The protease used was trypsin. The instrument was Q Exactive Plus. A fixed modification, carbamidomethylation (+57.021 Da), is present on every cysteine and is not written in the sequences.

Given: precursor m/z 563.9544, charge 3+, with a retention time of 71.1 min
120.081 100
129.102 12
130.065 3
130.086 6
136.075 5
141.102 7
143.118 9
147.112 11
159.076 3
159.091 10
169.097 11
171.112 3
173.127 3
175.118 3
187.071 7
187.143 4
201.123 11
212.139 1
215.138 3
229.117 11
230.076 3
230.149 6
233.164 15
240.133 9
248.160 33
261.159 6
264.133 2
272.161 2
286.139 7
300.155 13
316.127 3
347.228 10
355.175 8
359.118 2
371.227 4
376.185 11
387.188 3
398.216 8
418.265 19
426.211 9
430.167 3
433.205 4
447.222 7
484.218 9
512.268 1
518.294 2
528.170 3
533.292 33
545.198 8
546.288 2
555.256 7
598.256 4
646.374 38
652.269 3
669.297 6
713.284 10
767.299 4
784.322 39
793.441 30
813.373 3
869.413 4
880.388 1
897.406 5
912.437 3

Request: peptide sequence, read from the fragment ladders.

A neutral mass of 1688.841 Da follows from the precursor at m/z 563.9544 with charge 3+.

y series, reading in from the C-terminus, initial value water plus a proton (19.018):
y1 147.112: +128.094 = K
y2 248.160: +101.048 = T
y3 347.228: +99.068 = V
y4 418.265: +71.037 = A
y5 533.292: +115.027 = D
y6 646.374: +113.082 = L/I
y7 793.441: +147.067 = F
From the final y ion to the full peptide (MH+): 896.41 = a stretch that the mass alone does not identify

Series: b; read from: N-terminus; start: a proton (1.007):
b2 169.097: +168.090 = a gap that may be A + P (this step gives no order)
b3 240.133: +71.036 = A
b4 426.211: +186.078 = W
b5 555.256: +129.045 = E
b6 669.297: +114.041 = N
b7 784.322: +115.025 = D
b8 897.406: +113.084 = L/I

Partial sequence: <gap 168.090>AWENDLFLDAVTK. I and L are not distinguished.

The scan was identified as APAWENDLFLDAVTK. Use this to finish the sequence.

Gap 168.090 -> AP (168.090)
Total: 1688.841 Da calculated, 1688.841 Da from the precursor.

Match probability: 0.99
Explained peaks: 120.08 -> immonium F, 129.10 -> y1-H2O, 130.09 -> y1-NH3, 141.10 -> a2, 143.12 -> internal AV-CO, 147.11 -> y1, 159.08 -> internal DA-CO, 159.09 -> immonium W, 169.10 -> b2, 171.11 -> internal AV, 187.07 -> internal DA, 201.12 -> y4-NH3 2+, 212.14 -> a3, 229.12 -> internal DL, 230.08 -> internal ND, 230.15 -> y2-H2O, 233.16 -> internal LF-CO, 240.13 -> b3, 248.16 -> y2, 261.16 -> internal LF, 272.16 -> internal AVT, 286.14 -> internal DAV, 300.16 -> internal LDA, 316.13 -> internal WE, 347.23 -> y3, 355.18 -> internal PAW, 359.12 -> internal END, 376.19 -> internal DLF, 387.19 -> internal DAVT, 398.22 -> a4, 418.27 -> y4, 426.21 -> b4, 447.22 -> internal FLDA, 484.22 -> internal PAWE, 533.29 -> y5, 545.20 -> internal WEND, 555.26 -> b5, 598.26 -> internal PAWEN, 646.37 -> y6, 652.27 -> b6-NH3, 669.30 -> b6, 713.28 -> internal PAWEND, 767.30 -> b7-NH3, 784.32 -> b7, 793.44 -> y7, 869.41 -> a8, 880.39 -> b8-NH3, 897.41 -> b8